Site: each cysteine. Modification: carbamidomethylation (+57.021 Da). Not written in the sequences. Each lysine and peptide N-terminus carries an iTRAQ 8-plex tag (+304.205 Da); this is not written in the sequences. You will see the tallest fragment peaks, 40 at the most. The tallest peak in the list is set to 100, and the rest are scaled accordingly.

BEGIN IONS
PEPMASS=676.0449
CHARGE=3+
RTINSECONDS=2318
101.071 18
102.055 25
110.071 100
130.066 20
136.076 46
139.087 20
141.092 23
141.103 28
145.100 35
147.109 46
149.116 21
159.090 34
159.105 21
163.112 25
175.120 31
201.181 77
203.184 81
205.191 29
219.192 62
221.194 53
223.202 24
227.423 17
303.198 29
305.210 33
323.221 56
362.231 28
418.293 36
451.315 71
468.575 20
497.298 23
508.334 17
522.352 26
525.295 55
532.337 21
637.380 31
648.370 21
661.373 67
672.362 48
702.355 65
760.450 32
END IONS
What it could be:
  INEVQTDVSVDAK [near certain, 99%]
Modifications: only the fixed ones
Molecular formula: C73[13C]14H148N22[15N]2O30
Calculated monoisotopic mass: 2025.1204 Da
Explained intensity: 24%
Backbone bonds with an ion: 7 of 12
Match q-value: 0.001
Species: Capra hircus
Measured neutral mass: 2025.113 Da
Stretches of unproven order: Q5-V10
Assigned peaks: 101.071 [imm(Q)] | 102.055 [imm(E)] | 305.210 [whole tag] | 418.293 [b1] | 451.315 [y1] | 522.352 [y2] | 532.337 [b2] | 637.380 [y3] | 661.373 [b3] | 760.450 [b4]

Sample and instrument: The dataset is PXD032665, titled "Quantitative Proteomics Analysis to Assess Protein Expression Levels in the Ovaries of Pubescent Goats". Derived from Capra hircus. Proteins were cut into peptides with trypsin. Mass spectrometer used: Q Exactive HF.